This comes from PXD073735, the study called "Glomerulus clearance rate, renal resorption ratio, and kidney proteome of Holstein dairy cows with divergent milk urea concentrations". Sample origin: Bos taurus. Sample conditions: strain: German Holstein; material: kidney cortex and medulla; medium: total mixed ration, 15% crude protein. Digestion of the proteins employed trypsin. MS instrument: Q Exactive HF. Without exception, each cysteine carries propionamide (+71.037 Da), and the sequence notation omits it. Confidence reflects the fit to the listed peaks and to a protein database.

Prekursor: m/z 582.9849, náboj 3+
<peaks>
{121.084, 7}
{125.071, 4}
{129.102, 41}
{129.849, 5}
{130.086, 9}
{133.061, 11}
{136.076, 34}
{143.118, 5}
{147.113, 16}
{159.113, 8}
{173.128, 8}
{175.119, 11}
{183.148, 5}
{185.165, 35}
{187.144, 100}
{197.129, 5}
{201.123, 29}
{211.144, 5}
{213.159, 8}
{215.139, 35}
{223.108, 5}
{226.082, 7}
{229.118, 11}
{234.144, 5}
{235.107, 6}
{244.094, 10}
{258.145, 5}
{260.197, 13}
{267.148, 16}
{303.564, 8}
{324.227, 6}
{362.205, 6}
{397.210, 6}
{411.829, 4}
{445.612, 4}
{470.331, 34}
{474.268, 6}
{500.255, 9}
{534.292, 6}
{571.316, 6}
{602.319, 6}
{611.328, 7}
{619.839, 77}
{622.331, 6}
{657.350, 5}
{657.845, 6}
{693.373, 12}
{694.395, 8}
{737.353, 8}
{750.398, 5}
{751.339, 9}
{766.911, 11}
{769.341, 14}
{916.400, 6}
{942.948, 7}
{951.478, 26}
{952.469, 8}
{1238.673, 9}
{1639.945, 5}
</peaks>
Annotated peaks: 147.113: y1 +K, 260.197: y2 +L, 187.144: y3^2 +L, 470.331: y4 +P, 571.316: y10^2, 1238.673: y11 +P, 619.839: y11^2, 693.373: y12^2 +F, 766.911: y13^2 +F, 215.139: b2 +TL, 362.205: b3 +F, 129.102: y1-18, 130.086: y1-17, 534.292: y9-17^2, 611.328: y11-17^2, 197.129: b2-18, 183.148: internal PL-28, 211.144: internal PL, 258.145: internal EK, 324.227: internal PLL
Peptide matches:
1) TLFFPGNQEKDPLLK (confidence 0.99)
Modified residues: none
Calculated monoisotopic mass: 1745.9352 Da
Bonds covered: 8 of 14
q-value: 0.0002
From protein: Transmembrane glycoprotein NMB (GPNMB, A0AAA9T0T2)
Residues: 560-574
Measured neutral mass: 1745.933 Da
Residues whose order the peaks leave open: T1-L2, G6-D11